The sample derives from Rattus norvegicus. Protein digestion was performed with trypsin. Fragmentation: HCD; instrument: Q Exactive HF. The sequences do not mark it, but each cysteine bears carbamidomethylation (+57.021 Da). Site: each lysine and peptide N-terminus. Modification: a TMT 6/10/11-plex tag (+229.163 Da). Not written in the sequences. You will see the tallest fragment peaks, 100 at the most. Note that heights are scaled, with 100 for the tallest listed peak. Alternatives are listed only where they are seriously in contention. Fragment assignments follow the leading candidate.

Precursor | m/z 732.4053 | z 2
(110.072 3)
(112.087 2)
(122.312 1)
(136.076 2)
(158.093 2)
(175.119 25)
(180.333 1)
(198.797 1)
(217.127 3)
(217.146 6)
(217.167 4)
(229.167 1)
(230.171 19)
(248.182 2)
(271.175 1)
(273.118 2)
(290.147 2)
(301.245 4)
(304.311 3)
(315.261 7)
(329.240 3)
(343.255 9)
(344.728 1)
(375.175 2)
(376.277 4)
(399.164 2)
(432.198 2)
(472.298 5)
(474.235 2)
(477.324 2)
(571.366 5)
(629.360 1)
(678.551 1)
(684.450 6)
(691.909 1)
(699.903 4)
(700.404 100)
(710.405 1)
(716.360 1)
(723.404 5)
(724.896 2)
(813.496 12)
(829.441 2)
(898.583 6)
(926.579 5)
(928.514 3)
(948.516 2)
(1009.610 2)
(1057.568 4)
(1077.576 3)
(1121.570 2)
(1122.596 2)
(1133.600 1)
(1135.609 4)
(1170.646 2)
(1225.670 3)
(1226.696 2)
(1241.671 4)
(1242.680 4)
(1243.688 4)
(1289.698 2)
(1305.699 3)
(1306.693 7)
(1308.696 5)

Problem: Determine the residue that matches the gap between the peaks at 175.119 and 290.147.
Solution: They sit 115.028 apart, and that matches aspartate (D) (residue mass 115.027).

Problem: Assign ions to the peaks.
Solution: 175.119 = y1 +R, 290.147 = y2 +D, 343.255 = b1 +I, 472.298 = b2 +E, 571.366 = b3 +V, 684.450 = b4 +I, 813.496 = b5 +E, 926.579 = b6 +I, 1289.698 = b9 +M[Oxidation]TD, 158.093 = y1-NH3, 273.118 = y2-NH3, 474.235 = y4-CH4SO, 716.360 = y6-CH4SO, 829.441 = y7-CH4SO, 928.514 = y8-CH4SO, 1009.610 = b7-CH4SO, 315.261 = a1, 898.583 = a6, 700.404 = p-CH4SO++, 723.404 = p-H2O++, 112.087 = immonium R-NH3, 230.171 = tag ion

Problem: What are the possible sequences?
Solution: IEVIEIM[Oxidation]TDR (high)

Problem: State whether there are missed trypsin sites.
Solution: There are none.

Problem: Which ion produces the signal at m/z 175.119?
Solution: The ion observed at m/z 175.119 is y1. It represents the last residue (R), charge 1+.

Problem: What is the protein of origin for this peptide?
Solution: Heterogeneous nuclear ribonucleoprotein A1 (Hnrnpa1, P04256), residues 131 to 140; number of other genes with the same peptide: 1.